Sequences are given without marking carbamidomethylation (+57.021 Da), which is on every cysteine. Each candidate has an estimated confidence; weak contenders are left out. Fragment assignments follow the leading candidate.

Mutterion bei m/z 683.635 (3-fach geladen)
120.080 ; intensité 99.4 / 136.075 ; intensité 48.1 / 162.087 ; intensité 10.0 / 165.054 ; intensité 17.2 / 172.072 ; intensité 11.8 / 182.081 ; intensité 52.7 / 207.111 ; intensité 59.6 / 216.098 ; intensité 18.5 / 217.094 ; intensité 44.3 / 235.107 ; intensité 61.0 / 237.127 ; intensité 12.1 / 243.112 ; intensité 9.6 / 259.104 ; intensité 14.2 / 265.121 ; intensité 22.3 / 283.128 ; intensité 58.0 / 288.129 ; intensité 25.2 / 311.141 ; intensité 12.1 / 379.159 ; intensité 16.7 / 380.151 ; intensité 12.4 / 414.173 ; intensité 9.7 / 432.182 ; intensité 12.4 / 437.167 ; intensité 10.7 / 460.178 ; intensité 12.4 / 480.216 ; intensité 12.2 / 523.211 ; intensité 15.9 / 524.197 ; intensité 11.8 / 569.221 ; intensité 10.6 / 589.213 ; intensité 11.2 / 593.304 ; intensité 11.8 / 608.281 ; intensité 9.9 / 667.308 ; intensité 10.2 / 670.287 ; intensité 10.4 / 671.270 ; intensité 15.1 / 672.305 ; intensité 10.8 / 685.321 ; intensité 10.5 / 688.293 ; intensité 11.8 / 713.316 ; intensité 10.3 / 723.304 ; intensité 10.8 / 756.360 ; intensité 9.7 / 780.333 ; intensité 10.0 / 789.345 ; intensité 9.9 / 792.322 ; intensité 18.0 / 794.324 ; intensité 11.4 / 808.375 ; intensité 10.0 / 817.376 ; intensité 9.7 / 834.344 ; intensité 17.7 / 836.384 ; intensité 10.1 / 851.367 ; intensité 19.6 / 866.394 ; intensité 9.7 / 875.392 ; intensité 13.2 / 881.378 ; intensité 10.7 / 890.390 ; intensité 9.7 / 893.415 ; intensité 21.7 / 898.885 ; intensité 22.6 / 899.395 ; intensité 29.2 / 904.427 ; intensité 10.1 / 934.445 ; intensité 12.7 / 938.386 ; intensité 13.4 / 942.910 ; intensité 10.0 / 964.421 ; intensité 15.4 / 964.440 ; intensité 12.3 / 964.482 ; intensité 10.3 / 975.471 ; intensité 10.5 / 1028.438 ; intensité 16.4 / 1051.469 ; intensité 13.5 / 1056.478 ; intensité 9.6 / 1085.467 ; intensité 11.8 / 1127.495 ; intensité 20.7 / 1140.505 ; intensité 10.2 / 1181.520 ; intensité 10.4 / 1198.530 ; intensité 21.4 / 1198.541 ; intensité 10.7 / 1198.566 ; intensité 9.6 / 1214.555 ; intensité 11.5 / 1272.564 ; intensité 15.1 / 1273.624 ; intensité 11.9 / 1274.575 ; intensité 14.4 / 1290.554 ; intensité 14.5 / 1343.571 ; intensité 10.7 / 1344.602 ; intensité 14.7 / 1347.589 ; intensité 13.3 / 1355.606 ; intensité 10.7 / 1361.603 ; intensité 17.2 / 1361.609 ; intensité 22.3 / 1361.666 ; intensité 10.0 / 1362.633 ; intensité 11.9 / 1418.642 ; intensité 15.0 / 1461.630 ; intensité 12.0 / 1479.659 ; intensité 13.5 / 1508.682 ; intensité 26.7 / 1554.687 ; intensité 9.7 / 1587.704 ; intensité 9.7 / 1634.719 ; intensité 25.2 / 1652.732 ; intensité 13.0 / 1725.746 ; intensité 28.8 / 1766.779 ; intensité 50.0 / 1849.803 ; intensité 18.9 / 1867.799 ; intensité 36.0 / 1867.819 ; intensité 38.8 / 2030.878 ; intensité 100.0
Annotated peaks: y1 +Y at 182.08; y2 +T at 283.13; y6 at 688.29; y7 +Y at 851.37; y8 +I at 964.44; b2 +FS at 235.11; b8 at 792.32; b10 +VH at 1028.44; b11 +G at 1085.47; b12 +I at 1198.54; b13 +Y at 1361.61; b14 +F at 1508.68; b16 +SG at 1652.73; b17 +N at 1766.78; b18 +T at 1867.82; y2-H2O at 265.12; y3-H2O at 379.16; y3-NH3 at 380.15; y4-NH3 at 437.17; y5-H2O at 523.21; y5-NH3 at 524.20; y6-H2O at 670.29; y6-NH3 at 671.27; y10-H2O at 1140.51; y12-NH3 at 1355.61; y13-H2O²⁺ at 713.32; y14-H2O at 1554.69; y16-H2O at 1725.75; y17-H2O²⁺ at 898.89; y17-NH3²⁺ at 899.40; y18-NH3²⁺ at 942.91; b2-H2O at 217.09; b3-H2O at 288.13; b5-NH3 at 460.18; b12-NH3 at 1181.52; b13-NH3 at 1344.60; b13-H2O²⁺ at 672.31; b15-H2O²⁺ at 789.35; b16-H2O at 1634.72; b18-H2O at 1849.80; a2 at 207.11; int GN at 172.07; int NT at 216.10; int SGN at 259.10; int YF at 311.14; immonium F at 120.08; immonium Y at 136.08
Interpretation: FSAGNEADVHGIYFSGNTY (prob. 0.99)
PTMs: none; Formula: C92H125N23O31; Matched intensity: 59%; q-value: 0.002; Protein match: Ceruloplasmin (CP, P00450); Location: 647-665; Species: Homo sapiens; Precursor neutral mass: 2047.883 Da; Order taken from the database: F1-S2, A3-D8, V9-H10, S15-G16

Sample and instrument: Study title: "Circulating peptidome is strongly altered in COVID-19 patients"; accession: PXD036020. Organism: Homo sapiens. The sample: material: citrate plasma; extract: peptides (anion exchange enrichment, C18 SPE); clinical group: SARS-CoV-2 negative control. Take into account that no protease digestion was applied to these peptides. Note that the instrument was Q Exactive Plus.